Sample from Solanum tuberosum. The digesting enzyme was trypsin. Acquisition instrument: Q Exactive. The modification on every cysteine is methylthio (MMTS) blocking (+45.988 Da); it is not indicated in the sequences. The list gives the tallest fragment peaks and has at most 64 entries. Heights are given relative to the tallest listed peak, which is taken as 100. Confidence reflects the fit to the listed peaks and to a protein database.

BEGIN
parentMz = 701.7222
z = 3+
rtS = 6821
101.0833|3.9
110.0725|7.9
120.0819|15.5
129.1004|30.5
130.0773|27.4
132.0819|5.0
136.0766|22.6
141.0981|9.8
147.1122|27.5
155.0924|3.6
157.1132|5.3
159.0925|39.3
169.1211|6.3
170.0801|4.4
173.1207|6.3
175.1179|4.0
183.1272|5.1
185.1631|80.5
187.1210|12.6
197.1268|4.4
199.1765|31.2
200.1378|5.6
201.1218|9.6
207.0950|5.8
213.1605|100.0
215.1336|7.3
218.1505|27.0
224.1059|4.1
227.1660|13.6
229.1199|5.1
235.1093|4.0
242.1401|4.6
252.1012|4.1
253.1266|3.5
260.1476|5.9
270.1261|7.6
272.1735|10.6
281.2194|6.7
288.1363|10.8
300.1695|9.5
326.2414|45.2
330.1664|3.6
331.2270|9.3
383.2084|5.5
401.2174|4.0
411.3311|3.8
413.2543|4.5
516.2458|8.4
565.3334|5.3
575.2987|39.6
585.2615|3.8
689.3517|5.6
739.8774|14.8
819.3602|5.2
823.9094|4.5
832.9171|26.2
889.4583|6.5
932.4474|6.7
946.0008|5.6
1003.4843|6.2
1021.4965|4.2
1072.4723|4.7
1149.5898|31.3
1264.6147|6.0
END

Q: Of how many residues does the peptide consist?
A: The peptide has 18 residues.

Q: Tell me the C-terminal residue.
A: It is lysine (K).

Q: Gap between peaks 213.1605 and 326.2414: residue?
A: It works out to 113.0809, which fits leucine or isoleucine (L/I) (residue mass 113.0841).

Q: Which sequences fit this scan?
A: LVLIWTLDPSERDAYLAK, 0.99

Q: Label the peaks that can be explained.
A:
mz,ion
147.1122,y1
218.1505,y2
565.3334,y5
1149.5898,y10
575.2987,y10++
1264.6147,y11
689.3517,y12++
739.8774,y13++
832.9171,y14++
889.4583,y15++
946.0008,y16++
213.1605,b2
326.2414,b3
129.1004,y1-H2O
200.1378,y2-H2O
201.1218,y2-NH3
823.9094,y14-H2O++
185.1631,a2
229.1199,int. LD
235.1093,int. AY
272.1735,int. IW-CO
288.1363,int. WT
300.1695,int. IW
330.1664,int. TLD
383.2084,int. IWT-H2O
401.2174,int. IWT
413.2543,int. LIW
516.2458,int. WTLD
585.2615,int. PSERD
136.0766,immonium Y
159.0925,immonium W

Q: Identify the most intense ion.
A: The peak at m/z 213.1605 is b2: the first 2 residues (LV), charge 1+.

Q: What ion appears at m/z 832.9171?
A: The identity of the m/z 832.9171 peak is y14++: the last 14 residues (WTLDPSERDAYLAK), charge 2+.

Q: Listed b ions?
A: b2 and b3.